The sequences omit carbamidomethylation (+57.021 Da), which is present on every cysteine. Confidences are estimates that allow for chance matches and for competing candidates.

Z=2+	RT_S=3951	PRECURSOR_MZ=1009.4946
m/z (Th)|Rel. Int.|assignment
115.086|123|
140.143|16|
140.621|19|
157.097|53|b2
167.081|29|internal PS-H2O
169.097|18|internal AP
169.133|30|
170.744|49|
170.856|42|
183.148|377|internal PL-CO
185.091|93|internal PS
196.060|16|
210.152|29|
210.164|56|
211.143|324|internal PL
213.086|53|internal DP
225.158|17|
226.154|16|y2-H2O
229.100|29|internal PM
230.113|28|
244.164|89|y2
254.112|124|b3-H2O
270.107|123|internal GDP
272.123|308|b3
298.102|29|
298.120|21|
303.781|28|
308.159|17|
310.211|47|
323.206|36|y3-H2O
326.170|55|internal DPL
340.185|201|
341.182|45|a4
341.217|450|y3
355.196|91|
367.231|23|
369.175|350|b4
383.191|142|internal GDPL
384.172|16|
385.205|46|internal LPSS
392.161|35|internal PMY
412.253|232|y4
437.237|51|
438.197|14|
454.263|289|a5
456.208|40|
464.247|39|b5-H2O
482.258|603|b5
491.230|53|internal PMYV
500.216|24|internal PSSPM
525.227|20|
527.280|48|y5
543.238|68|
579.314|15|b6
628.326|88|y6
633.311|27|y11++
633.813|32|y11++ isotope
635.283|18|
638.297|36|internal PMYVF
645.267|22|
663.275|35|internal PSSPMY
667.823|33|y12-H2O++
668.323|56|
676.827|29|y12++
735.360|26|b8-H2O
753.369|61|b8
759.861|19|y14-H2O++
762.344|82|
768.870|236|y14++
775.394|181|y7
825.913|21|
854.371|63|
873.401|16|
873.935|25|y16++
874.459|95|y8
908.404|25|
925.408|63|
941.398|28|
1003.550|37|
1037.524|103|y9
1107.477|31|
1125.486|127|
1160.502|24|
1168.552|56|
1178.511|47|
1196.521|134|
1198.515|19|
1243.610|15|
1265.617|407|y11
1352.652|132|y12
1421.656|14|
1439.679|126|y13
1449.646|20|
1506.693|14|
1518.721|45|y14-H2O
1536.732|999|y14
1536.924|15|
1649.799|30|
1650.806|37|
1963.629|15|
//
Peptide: VGDPLPSSPMYVFTDAPPK [0.99]
Modifications: none; Monoisotopic mass: 2016.9867 Da; Matched intensity: 76%; Cleavages seen: 15 of 18; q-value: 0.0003; Precursor neutral mass: 2016.975 Da

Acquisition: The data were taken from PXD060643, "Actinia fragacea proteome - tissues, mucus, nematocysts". Organism of origin: Actinia fragacea. Cleavage enzyme: trypsin. Precursors were fragmented using HCD; instrument: Q Exactive HF.